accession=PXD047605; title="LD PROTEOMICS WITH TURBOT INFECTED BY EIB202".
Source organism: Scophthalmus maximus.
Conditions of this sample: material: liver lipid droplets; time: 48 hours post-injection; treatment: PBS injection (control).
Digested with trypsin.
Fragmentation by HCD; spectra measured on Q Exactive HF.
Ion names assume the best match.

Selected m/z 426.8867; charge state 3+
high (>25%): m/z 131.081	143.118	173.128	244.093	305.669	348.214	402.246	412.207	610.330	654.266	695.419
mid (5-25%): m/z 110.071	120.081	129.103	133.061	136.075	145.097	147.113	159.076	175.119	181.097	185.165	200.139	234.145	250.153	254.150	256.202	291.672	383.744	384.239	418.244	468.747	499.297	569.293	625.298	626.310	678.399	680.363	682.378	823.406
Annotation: H immonium = 110.071, y1 = 175.119, b2 = 244.093, y7^2 = 412.207, y8^2 = 468.747, y7 = 823.406
Peptide: DQVIGPELHDR
Estimated confidence: high, 99%
PTMs: none; Molecular formula: C54H87N17O19; Calculated monoisotopic mass: 1277.6364 Da; Mass error: +1.4 ppm; Explained intensity: 14%; Backbone bonds with an ion: 4 of 10; Precursor neutral mass: 1277.638 Da; Residues the ladder does not order: D1-Q2, G5-D10